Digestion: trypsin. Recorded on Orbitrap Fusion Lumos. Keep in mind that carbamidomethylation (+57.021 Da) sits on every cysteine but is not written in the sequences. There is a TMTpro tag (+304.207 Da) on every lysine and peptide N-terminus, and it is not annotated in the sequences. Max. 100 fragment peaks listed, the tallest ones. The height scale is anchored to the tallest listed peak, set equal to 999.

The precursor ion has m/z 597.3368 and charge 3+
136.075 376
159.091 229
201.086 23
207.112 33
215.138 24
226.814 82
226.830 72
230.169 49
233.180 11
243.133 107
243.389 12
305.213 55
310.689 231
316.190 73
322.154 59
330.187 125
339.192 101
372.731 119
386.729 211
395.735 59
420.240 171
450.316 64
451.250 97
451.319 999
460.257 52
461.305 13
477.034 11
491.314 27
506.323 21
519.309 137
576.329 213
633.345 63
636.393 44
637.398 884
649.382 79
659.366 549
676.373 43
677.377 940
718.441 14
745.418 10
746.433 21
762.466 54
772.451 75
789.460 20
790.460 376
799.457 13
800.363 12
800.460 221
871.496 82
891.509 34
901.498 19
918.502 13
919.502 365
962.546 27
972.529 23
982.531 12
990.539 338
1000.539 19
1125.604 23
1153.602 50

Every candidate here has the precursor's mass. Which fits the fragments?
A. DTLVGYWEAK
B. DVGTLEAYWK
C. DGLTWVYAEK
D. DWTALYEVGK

Candidate B. Per candidate, the matched b and y ions number 4 for A, 13 for B, 2 for C and 2 for D.

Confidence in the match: 0.99
Fragment ions: 136.075 (immonium Y), 159.091 (immonium W), 201.086 (EA internal), 215.138 (TL internal), 243.133 (LE internal), 305.213 (tag ion), 310.689 (y2-NH3(2+)), 420.240 (b1), 451.319 (y1), 491.314 (a2), 519.309 (b2), 576.329 (b3), 637.398 (y2), 649.382 (a4), 659.366 (b4-H2O), 677.377 (b4), 762.466 (a5), 772.451 (b5-H2O), 790.460 (b5), 800.460 (y3), 871.496 (y4), 891.509 (a6), 901.498 (b6-H2O), 919.502 (b6), 962.546 (a7), 972.529 (b7-H2O), 982.531 (y5-H2O), 990.539 (b7), 1000.539 (y5), 1125.604 (a8), 1153.602 (b8)